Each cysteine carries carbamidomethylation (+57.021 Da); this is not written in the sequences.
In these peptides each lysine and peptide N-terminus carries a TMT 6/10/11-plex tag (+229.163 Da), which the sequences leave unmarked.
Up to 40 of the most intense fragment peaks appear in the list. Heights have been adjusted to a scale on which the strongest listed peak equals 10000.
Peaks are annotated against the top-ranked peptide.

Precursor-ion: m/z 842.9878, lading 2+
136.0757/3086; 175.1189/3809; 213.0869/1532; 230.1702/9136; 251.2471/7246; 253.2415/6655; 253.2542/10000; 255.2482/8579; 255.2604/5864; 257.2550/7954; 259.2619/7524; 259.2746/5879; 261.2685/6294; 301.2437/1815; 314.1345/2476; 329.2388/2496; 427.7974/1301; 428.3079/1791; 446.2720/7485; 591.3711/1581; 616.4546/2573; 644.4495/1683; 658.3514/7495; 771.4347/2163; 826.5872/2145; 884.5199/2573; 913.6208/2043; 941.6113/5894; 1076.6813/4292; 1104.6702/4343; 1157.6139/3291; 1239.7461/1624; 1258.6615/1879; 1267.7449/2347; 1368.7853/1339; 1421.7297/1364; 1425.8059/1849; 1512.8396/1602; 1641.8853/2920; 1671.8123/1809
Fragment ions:
* 329.24 = b1+
* 428.31 = b2+
* 591.37 = b3+
* 301.24 = a1+
* 136.08 = immonium Y
* 230.17 = cleaved tag
Assignment: VVYVFDAQTGK - very likely
Modified residues: only the fixed ones | Molecular formula: C73[13C]8H127N15[15N]2O21 | Monoisotopic mass: 1683.9602 Da | Error: +0.5 ppm | Bonds covered: 3 of 10 | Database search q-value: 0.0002 | Observed mass: 1683.961 Da | Order taken from the database: V4-K11
Probably co-isolated: GKPLSYYTGSELLPDTVAR, 3+, precursor 842.47. Ions: y1+ 175.12, y4+ 446.27, b2+ 644.45, y6+ 658.35, y7+ 771.43, y8+ 884.52, y11+ 1157.61, y12+ 1258.66, b7+ 1267.74, b8+ 1368.79, y13+ 1421.73, b9+ 1425.81, b10+ 1512.84, b11+ 1641.89, y15+ 1671.81

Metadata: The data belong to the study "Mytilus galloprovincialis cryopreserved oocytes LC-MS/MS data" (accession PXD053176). The biological material was derived from Mytilus galloprovincialis. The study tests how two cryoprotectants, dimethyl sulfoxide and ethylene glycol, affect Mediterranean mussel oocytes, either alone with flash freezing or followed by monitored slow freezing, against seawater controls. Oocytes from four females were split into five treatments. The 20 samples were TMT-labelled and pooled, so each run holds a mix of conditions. The sample: material: oocytes; multiplexed conditions: seawater control, DMSO 1.5 M, ethylene glycol 1.5 M, each cryoprotectant with flash freezing or monitored slow freezing; fraction: 6. The enzyme used for digestion was trypsin. The data come from LTQ Orbitrap Elite.